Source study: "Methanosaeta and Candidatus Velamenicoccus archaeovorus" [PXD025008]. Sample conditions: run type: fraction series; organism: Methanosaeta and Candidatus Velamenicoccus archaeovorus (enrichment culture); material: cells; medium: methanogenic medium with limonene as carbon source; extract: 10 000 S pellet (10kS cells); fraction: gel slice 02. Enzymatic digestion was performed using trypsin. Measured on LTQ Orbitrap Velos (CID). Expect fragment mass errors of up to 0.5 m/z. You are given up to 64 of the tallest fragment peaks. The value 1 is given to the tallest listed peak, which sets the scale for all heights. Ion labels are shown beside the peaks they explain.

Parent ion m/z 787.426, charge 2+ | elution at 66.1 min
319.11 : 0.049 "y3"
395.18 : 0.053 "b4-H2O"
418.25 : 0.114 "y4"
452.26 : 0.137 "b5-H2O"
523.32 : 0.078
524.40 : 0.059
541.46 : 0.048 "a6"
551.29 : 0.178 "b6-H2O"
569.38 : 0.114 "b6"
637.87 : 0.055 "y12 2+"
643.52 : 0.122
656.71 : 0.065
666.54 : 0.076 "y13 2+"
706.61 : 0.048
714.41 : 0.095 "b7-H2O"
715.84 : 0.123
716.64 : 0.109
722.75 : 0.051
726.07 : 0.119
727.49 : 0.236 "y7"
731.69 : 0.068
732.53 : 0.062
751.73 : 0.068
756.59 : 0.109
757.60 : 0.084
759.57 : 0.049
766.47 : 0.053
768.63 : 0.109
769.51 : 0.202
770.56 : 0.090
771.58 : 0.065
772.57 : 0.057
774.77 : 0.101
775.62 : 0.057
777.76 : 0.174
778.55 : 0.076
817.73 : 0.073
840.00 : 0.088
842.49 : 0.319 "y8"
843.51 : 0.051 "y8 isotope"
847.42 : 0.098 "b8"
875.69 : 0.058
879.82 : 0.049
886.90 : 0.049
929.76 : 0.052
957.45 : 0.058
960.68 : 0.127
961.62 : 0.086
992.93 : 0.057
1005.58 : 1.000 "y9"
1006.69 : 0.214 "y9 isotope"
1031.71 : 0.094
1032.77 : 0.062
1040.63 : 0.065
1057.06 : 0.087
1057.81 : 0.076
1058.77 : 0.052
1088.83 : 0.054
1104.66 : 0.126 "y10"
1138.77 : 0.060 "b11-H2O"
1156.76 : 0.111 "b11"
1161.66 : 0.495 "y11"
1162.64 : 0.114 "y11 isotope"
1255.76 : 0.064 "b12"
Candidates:
  ELGLGVYDPLVVDGK, secure, 99%
Modifications: none
Theoretical neutral mass: 1572.8399 Da
Explained intensity: 53%
Precursor neutral mass: 1572.837 Da
Residues whose order the peaks leave open: E1-L2, P9-V11, D13-K15